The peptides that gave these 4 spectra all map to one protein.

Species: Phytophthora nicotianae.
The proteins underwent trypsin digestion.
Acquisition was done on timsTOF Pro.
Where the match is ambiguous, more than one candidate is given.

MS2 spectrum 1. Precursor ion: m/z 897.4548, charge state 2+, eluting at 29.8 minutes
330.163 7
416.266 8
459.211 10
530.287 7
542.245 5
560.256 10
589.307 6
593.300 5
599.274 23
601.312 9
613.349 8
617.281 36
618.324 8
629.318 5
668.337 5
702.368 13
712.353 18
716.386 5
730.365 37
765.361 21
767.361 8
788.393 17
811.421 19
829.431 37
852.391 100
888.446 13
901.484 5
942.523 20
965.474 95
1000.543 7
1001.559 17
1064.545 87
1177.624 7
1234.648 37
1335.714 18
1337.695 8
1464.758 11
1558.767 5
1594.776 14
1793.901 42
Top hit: SLQ(+0.98)ETGIVLSM(+15.99)SDGIAR, 95%
Peak assignments:
330.163 7 b3
416.266 8 y4
459.211 10 b4
530.287 7 none
542.245 5 b5-H2O
560.256 10 b5
589.307 6 y11++
593.300 5 none
599.274 23 b6-H2O
601.312 9 none
613.349 8 none
617.281 36 b6
618.324 8 y6
629.318 5 none
668.337 5 none
702.368 13 a7
712.353 18 b7-H2O
716.386 5 none
730.365 37 b7
765.361 21 y7
767.361 8 none
788.393 17 y15-H2O++
811.421 19 b8-H2O
829.431 37 b8
852.391 100 y8
888.446 13 parent-H2O++
901.484 5 y9-CH4SO
942.523 20 b9
965.474 95 y9
1000.543 7 y10-CH4SO
1001.559 17 none
1064.545 87 y10
1177.624 7 y11
1234.648 37 y12
1335.714 18 y13
1337.695 8 none
1464.758 11 y14
1558.767 5 none
1594.776 14 none
1793.901 42 parent

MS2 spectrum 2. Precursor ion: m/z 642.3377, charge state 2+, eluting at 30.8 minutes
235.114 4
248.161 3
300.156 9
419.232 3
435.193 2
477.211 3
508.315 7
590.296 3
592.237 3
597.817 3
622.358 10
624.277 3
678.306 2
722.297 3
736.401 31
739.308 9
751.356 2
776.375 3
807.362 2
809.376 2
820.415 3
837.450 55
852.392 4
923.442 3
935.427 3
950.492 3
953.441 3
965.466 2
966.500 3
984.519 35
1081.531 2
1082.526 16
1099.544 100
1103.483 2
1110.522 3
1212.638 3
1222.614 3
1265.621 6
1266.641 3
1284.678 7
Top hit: AIDFTNNFITK, 99%
Peak assignments:
235.114 4 none
248.161 3 y2
300.156 9 b3
419.232 3 y7++
435.193 2 none
477.211 3 int FTNN
508.315 7 y4
590.296 3 none
592.237 3 none
597.817 3 y10-H2O++
622.358 10 y5
624.277 3 none
678.306 2 none
722.297 3 none
736.401 31 y6
739.308 9 none
751.356 2 none
776.375 3 none
807.362 2 none
809.376 2 none
820.415 3 y7-NH3
837.450 55 y7
852.392 4 none
923.442 3 none
935.427 3 none
950.492 3 none
953.441 3 none
965.466 2 none
966.500 3 y8-H2O
984.519 35 y8
1081.531 2 y9-H2O
1082.526 16 y9-NH3
1099.544 100 y9
1103.483 2 none
1110.522 3 none
1212.638 3 y10
1222.614 3 none
1265.621 6 none
1266.641 3 none
1284.678 7 none

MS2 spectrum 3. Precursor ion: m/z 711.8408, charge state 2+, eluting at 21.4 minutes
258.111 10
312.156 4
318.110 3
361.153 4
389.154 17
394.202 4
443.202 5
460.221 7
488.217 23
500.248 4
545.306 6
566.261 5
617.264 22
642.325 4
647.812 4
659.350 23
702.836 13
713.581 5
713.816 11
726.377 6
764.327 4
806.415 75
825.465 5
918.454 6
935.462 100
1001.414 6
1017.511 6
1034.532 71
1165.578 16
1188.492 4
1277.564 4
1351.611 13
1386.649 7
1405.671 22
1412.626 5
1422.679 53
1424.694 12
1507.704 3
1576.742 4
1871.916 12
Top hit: AGEMVEFNNGNIK, 99%
Peak assignments:
258.111 10 b3
312.156 4 none
318.110 3 none
361.153 4 a4
389.154 17 b4
394.202 4 none
443.202 5 none
460.221 7 a5
488.217 23 b5
500.248 4 none
545.306 6 y5
566.261 5 none
617.264 22 b6
642.325 4 y6-NH3
647.812 4 y11++
659.350 23 y6
702.836 13 parent-H2O++
713.581 5 none
713.816 11 none
726.377 6 none
764.327 4 b7
806.415 75 y7
825.465 5 none
918.454 6 none
935.462 100 y8
1001.414 6 none
1017.511 6 y9-NH3
1034.532 71 y9
1165.578 16 y10
1188.492 4 none
1277.564 4 y11-NH3
1351.611 13 y12
1386.649 7 none
1405.671 22 none
1412.626 5 none
1422.679 53 parent
1424.694 12 none
1507.704 3 none
1576.742 4 none
1871.916 12 none

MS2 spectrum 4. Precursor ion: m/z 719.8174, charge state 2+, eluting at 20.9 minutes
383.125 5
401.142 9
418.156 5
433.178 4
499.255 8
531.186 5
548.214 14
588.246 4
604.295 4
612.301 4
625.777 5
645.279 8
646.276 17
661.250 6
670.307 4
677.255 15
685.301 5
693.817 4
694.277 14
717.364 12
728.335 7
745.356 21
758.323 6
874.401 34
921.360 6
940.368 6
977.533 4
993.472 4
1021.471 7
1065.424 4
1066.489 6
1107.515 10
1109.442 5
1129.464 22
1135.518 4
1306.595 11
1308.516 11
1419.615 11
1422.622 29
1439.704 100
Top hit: IQAGEM(+15.99)VEFNNGN, 99%
Peak assignments:
383.125 5 none
401.142 9 y4-NH3
418.156 5 none
433.178 4 int GEM(+15.99)V
499.255 8 b5
531.186 5 none
548.214 14 y5-NH3
588.246 4 none
604.295 4 none
612.301 4 none
625.777 5 none
645.279 8 none
646.276 17 b6
661.250 6 none
670.307 4 none
677.255 15 y6-NH3
685.301 5 none
693.817 4 none
694.277 14 y6
717.364 12 a7
728.335 7 b7-NH3
745.356 21 b7
758.323 6 none
874.401 34 b8
921.360 6 none
940.368 6 y8
977.533 4 none
993.472 4 a9
1021.471 7 b9
1065.424 4 none
1066.489 6 none
1107.515 10 a10
1109.442 5 y10-NH3
1129.464 22 none
1135.518 4 b10
1306.595 11 b12
1308.516 11 y12-NH3
1419.615 11 none
1422.622 29 none
1439.704 100 none

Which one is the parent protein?
ATP synthase subunit alpha (atp1, A0A222AK68).

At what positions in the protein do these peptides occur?
SLQETGIVLSMSDGIAR (21-37), IQAGEMVEFNNGN (44-56), AGEMVEFNNGNIK (46-58), AIDFTNNFITK (499-509).

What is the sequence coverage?
Coverage 8% (43/509 residues).